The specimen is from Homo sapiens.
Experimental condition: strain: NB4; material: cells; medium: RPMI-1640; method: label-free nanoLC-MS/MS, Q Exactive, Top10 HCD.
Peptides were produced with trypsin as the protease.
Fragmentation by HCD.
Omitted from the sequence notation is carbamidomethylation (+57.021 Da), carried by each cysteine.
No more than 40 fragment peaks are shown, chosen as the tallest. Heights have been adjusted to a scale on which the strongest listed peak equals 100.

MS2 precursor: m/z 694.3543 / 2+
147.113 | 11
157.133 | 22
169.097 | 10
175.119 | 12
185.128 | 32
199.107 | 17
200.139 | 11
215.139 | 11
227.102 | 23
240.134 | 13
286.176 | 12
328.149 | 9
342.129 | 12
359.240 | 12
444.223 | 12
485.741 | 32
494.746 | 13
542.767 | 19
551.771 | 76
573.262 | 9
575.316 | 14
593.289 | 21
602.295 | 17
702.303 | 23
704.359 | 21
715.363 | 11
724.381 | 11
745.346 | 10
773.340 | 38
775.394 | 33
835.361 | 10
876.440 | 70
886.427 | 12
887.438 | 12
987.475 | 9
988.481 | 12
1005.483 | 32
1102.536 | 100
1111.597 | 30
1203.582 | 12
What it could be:
1. ALTPQ[Deamidated]TAETDAIR	firm
Mods: deamidation on Q5
Elemental formula: C58H98N16O23
Calculated monoisotopic mass: 1386.6991 Da
Explained intensity: 66%
Bonds covered: 9 of 12
Annotated peaks: {"a2": 157.13, "y1": 175.12, "b2": 185.13, "TP internal": 199.11, "LT internal": 215.14, "PQ[Deamidated] internal": 227.10, "b3": 286.18, "TPQ[Deamidated] internal": 328.15, "y3": 359.24, "y10-18^2+": 542.77, "y10^2+": 551.77, "y5": 575.32, "y11-18^2+": 593.29, "y11^2+": 602.30, "y6": 704.36, "y7": 775.39, "y8": 876.44, "y9-18": 987.48, "y9": 1005.48, "y10": 1102.54, "y11": 1203.58}